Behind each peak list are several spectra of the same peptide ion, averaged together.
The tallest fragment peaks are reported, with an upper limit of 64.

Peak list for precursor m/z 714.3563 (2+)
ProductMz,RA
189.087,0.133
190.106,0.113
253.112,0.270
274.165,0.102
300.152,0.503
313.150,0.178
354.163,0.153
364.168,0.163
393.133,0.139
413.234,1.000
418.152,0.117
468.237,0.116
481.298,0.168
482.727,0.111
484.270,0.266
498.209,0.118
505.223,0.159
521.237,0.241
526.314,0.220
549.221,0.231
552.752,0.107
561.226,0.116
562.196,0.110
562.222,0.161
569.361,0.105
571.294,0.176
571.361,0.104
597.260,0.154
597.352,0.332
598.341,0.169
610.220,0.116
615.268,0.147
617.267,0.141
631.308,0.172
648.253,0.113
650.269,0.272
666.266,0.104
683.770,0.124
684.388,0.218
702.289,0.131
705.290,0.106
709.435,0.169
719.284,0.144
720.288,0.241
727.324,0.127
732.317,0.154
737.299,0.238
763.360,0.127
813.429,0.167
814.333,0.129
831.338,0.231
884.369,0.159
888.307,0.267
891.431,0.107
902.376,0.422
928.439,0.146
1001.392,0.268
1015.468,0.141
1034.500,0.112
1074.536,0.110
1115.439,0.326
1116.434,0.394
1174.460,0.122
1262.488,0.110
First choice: GIELIASENFTSF
Certainty: 99%
Formula: C65H98N14O22
Annotation: y(2) 253.112, y(3) 354.163, y(5) 615.268, y(7) 831.338, y(8) 902.376, y(9) 1015.468, b(3) 300.152, b(4) 413.234, b(5) 526.314, b(6) 597.352, b(7) 684.388, b(8) 813.429, b(10) 1074.536, y(5)-H2O 597.260, y(7)-NH3 814.333, y(8)-H2O 884.369, a(6) 569.361

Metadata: Species of origin: Zea mays. The fragments were produced by CID.